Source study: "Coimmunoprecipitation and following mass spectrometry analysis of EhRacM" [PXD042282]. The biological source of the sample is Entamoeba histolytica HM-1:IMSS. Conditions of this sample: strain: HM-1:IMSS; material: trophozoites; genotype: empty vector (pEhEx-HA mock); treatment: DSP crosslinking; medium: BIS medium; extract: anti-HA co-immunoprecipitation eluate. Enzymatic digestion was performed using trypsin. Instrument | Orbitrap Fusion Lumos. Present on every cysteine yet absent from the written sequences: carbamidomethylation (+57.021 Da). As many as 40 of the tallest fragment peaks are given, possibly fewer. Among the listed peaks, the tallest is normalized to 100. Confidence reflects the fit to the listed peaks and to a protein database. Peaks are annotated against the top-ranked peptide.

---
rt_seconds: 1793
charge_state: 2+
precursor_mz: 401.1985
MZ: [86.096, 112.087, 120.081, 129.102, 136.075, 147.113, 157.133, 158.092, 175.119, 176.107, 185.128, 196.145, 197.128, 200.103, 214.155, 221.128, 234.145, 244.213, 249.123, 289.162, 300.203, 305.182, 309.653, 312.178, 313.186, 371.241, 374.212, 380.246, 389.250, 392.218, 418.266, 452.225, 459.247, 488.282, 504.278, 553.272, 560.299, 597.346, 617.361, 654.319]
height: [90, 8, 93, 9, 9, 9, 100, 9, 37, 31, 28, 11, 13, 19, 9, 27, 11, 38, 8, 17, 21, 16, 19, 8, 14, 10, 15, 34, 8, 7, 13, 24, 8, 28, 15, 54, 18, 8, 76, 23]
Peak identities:
175.119,y1 +R
289.162,y3 +GG
452.225,y4 +Y
553.272,y5 +T
654.319,y6 +T
249.123,b2 +FT
158.092,y1-NH3
221.128,a2
112.087,imm R-NH3
120.081,imm F
136.075,imm Y
Best candidate: FTTYGGR (prob. 0.99)
Modifications: none | Matched intensity: 31% | Bonds covered: 5 of 6 | Taxon: Entamoeba histolytica